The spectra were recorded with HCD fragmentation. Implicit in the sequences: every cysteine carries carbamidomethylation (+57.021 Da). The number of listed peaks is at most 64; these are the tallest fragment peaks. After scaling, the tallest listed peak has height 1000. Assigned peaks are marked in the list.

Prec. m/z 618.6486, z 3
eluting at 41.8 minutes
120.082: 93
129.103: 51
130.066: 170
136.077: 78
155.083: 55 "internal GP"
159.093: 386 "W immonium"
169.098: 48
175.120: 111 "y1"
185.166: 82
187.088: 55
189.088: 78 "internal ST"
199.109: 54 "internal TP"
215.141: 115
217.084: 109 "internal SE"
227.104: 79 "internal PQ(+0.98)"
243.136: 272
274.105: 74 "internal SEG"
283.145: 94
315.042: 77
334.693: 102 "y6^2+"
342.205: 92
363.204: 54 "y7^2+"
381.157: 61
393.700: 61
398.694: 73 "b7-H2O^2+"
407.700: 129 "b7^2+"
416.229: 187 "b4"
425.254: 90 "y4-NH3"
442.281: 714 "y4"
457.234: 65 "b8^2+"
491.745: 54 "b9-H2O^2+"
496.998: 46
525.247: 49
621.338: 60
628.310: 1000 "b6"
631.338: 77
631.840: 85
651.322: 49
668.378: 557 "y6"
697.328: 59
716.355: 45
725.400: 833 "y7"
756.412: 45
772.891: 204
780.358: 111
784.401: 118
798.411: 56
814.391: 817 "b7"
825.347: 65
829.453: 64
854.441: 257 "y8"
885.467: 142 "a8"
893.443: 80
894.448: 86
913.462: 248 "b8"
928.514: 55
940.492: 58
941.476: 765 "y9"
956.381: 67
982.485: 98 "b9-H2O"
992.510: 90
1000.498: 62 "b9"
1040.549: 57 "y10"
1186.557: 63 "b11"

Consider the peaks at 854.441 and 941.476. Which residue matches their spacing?
Gap: 87.035 | Match: serine (S) | Residue mass: 87.032

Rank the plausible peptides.
RASTPDWVSEGPQ(+0.98)PGLR [99%]

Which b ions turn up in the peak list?
b4, b6, b7, b8, b9 and b11.